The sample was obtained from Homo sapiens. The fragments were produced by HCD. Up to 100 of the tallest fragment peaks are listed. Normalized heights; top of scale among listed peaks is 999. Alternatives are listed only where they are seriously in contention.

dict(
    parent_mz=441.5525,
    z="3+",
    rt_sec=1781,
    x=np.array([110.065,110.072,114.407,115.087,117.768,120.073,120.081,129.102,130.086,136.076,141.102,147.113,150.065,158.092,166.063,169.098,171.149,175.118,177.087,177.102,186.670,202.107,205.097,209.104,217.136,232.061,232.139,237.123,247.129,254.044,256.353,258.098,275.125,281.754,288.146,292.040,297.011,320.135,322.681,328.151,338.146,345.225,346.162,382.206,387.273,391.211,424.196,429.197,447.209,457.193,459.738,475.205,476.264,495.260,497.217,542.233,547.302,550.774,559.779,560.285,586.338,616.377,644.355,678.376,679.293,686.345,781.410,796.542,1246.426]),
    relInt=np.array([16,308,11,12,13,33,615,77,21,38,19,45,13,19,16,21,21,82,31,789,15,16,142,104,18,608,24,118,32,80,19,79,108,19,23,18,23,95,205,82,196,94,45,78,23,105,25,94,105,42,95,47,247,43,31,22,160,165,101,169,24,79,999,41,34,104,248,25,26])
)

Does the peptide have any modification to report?
No, none.

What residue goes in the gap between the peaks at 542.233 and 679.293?
The peaks are 137.060 apart, matching histidine (H) with residue mass 137.059.

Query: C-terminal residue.
Arginine (R)

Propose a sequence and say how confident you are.
GFEAHHPAMLGR
Conf.: 0.99
Not ruled out: none close

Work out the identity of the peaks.
mz,ion
644.355,y6
177.102,a2
120.081,F immonium
110.072,H immonium
781.410,y7
476.264,y4
322.681,y6++
338.146,int. EAH
550.774,y10-H2O++
547.302,y5
205.097,b2
275.125,int. HH
391.211,y7++
209.104,int. AH
559.779,y10++
320.135,int. EAH-H2O
459.738,y8++
345.225,y3
175.118,y1
475.205,int. EAHH
346.162,int. AHH
495.260,y9++
679.293,b6
247.129,int. HH-CO
424.196,b8++
232.139,y2
542.233,b5
169.098,int. PA
141.102,int. PA-CO
158.092,y1-NH3

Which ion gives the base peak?
That's y6 at m/z 644.355, in other words the last 6 residues (PAMLGR), charge 1+.

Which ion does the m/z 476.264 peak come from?
The peak at m/z 476.264 comes from y4, that is, the last 4 residues (MLGR), charge 1+.